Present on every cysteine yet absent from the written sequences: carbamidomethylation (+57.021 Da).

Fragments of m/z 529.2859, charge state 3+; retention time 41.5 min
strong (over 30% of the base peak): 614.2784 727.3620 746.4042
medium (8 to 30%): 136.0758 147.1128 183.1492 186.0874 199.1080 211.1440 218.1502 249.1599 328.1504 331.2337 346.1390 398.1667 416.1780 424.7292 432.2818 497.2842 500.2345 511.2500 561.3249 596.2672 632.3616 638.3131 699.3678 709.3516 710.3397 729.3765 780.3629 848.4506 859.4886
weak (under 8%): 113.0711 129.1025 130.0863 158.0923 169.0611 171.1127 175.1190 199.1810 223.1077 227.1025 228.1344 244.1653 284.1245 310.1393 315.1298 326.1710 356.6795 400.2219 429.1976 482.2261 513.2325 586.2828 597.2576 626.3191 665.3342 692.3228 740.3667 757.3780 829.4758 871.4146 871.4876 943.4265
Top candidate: TPETANLINAETLAK 99%
Mods: none; Error: -0.0 ppm; Matched intensity: 67%; Source protein: D-3-phosphoglycerate dehydrogenase (serA, P73821); Taxon: Synechocystis sp.; Neutral mass: 1584.836 Da
Assigned peaks: 147.1128 y1; 218.1502 y2; 331.2337 y3; 432.2818 y4; 561.3249 y5; 632.3616 y6; 746.4042 y7; 859.4886 y8; 199.1080 b2; 328.1504 b3; 429.1976 b4; 500.2345 b5; 614.2784 b6; 727.3620 b7; 129.1025 y1-18; 130.0863 y1-17; 729.3765 y7-17; 310.1393 b3-18; 482.2261 b5-18; 596.2672 b6-18; 597.2576 b6-17; 709.3516 b7-18; 710.3397 b7-17; 171.1127 a2; 586.2828 a6; 699.3678 a7; 158.0923 internal AN-28; 186.0874 internal AN; 227.1025 internal PE; 228.1344 internal NL; 315.1298 internal NAE; 400.2219 internal TANL; 416.1780 internal ETAN; 513.2325 internal PETAN; 626.3191 internal PETANL

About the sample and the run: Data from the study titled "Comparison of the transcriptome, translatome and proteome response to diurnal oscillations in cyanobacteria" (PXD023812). The sample originates from Synechocystis sp. PCC 6803 substr. GT-I. Sample details: strain: PCC 6803 substrain GT-I; material: cells; medium: BG-11; setting: turbidostat photobioreactor, artificial day-night light regime, 7% CO2. Protease for the digest: trypsin. Instrument used: Q Exactive HF. Fragmentation used: HCD.